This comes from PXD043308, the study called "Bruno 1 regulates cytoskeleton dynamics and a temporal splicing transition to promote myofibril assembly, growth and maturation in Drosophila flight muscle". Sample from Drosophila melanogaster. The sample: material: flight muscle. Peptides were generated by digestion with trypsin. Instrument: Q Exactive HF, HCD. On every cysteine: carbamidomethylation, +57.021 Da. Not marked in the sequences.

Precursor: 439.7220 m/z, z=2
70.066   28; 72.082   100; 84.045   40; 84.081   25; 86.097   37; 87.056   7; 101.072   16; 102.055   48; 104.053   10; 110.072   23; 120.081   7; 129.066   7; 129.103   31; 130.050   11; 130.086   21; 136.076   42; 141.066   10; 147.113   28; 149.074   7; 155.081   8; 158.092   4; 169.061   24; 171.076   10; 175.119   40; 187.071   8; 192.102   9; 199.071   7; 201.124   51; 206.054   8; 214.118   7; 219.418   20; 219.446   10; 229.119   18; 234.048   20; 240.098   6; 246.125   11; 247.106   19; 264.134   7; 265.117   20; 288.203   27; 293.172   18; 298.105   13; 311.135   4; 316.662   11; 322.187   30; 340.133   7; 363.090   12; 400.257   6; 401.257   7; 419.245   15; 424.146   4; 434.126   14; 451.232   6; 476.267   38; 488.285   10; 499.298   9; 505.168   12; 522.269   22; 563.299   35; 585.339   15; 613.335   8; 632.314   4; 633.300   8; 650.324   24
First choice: VEQAEFR (confidence 99%)
Formula: C38H59N11O13 | Calculated mass: 877.4294 Da | Matched intensity: 37% | Bond coverage: 5 of 6 | Source protein: Synapsin (Syn, Q24546) | Protein's organism: Drosophila melanogaster | Observed mass: 877.429 Da
Annotated peaks:
70.066   28 [unassigned]; 72.082   100 [Imm-V]; 84.045   40 [Imm-E-H2O]; 84.081   25 [unassigned]; 86.097   37 [unassigned]; 87.056   7 [unassigned]; 101.072   16 [Imm-Q]; 102.055   48 [Imm-E]; 104.053   10 [unassigned]; 110.072   23 [unassigned]; 120.081   7 [Imm-F]; 129.066   7 [unassigned]; 129.103   31 [unassigned]; 130.050   11 [unassigned]; 130.086   21 [unassigned]; 136.076   42 [unassigned]; 141.066   10 [unassigned]; 147.113   28 [unassigned]; 149.074   7 [unassigned]; 155.081   8 [unassigned]; 158.092   4 [y(1)-NH3+]; 169.061   24 [unassigned]; 171.076   10 [unassigned]; 175.119   40 [y(1)+]; 187.071   8 [unassigned]; 192.102   9 [unassigned]; 199.071   7 [unassigned]; 201.124   51 [a(2)+]; 206.054   8 [unassigned]; 214.118   7 [unassigned]; 219.418   20 [unassigned]; 219.446   10 [unassigned]; 229.119   18 [b(2)+]; 234.048   20 [unassigned]; 240.098   6 [unassigned]; 246.125   11 [unassigned]; 247.106   19 [unassigned]; 264.134   7 [unassigned]; 265.117   20 [unassigned]; 288.203   27 [unassigned]; 293.172   18 [unassigned]; 298.105   13 [unassigned]; 311.135   4 [unassigned]; 316.662   11 [y(5)-H2O++]; 322.187   30 [y(2)+]; 340.133   7 [unassigned]; 363.090   12 [unassigned]; 400.257   6 [unassigned]; 401.257   7 [unassigned]; 419.245   15 [unassigned]; 424.146   4 [unassigned]; 434.126   14 [unassigned]; 451.232   6 [y(3)+]; 476.267   38 [unassigned]; 488.285   10 [unassigned]; 499.298   9 [unassigned]; 505.168   12 [unassigned]; 522.269   22 [y(4)+]; 563.299   35 [unassigned]; 585.339   15 [unassigned]; 613.335   8 [unassigned]; 632.314   4 [y(5)-H2O+]; 633.300   8 [y(5)-NH3+]; 650.324   24 [y(5)+]